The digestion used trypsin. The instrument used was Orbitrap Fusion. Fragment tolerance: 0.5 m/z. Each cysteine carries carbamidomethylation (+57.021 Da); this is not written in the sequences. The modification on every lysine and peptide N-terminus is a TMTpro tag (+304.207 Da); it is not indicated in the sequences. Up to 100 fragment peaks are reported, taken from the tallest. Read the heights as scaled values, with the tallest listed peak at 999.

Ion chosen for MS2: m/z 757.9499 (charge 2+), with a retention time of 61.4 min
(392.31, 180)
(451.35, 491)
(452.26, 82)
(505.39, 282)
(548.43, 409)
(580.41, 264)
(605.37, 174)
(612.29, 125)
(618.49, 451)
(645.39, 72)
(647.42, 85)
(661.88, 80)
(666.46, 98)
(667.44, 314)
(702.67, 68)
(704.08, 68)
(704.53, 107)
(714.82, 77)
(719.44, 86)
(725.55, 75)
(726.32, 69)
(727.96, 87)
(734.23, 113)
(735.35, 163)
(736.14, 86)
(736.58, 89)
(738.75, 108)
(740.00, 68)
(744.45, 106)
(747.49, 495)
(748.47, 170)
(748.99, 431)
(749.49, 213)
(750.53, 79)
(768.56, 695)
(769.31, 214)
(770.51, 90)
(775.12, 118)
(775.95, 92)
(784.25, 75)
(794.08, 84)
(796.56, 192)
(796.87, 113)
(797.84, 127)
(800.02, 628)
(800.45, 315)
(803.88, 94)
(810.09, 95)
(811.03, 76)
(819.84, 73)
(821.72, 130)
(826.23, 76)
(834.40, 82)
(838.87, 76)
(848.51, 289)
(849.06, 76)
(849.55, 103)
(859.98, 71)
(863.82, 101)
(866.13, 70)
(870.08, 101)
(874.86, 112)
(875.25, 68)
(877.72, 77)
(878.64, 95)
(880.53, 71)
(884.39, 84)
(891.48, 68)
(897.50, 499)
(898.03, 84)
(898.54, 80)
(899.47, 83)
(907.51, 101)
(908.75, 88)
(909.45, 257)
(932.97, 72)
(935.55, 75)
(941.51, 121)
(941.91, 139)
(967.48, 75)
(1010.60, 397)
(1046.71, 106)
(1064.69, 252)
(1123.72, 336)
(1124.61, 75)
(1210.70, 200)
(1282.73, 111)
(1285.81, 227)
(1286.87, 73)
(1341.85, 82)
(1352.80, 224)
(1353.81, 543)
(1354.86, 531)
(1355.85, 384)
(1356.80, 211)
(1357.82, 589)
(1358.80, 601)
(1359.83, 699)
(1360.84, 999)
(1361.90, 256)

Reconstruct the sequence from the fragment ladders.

The 2+ precursor at m/z 757.9499 corresponds to a neutral mass of 1513.885 Da.

Take water plus a proton (19.018) as the start and read the y series from the C-terminus:
y1 451.35: +432.33 = K(+304.21)
y2 580.41: +129.06 = E
y3 667.44: +87.03 = S
y4 768.56: +101.12 = T
y5 897.50: +128.94 = E
y6 1010.60: +113.10 = L/I
y7 1123.72: +113.12 = L/I
What is left from the last y ion to MH+: 391.17 = S with the terminal +304.21

Stepping through the b ions from the N-terminus, beginning from a proton (1.007):
b1 392.31: +391.30 = S with the terminal +304.21
b2 505.39: +113.08 = L/I
b3 618.49: +113.10 = L/I
b4 747.49: +129.00 = E
b5 848.51: +101.02 = T
b6 935.55: +87.04 = S
b7 1064.69: +129.14 = E
Gap between the last b ion and the whole peptide (MH+, less water): 432.19 = K(+304.21)

Peptide matched to the spectrum: SLLETSEK, computed mass 1513.885 Da. The steps do not tell L from I, so the letters chosen there are not shown by the ladders.

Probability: 99%
Ions assigned: 392.31 b1; 451.35 y1; 452.26 y1 isotope; 505.39 b2; 580.41 y2; 618.49 b3; 667.44 y3; 747.49 b4; 748.47 b4 isotope; 748.99 precursor-H2O(2+); 768.56 y4; 848.51 b5; 880.53 y5-NH3; 897.50 y5; 935.55 b6; 1010.60 y6; 1064.69 b7; 1123.72 y7; 1124.61 y7 isotope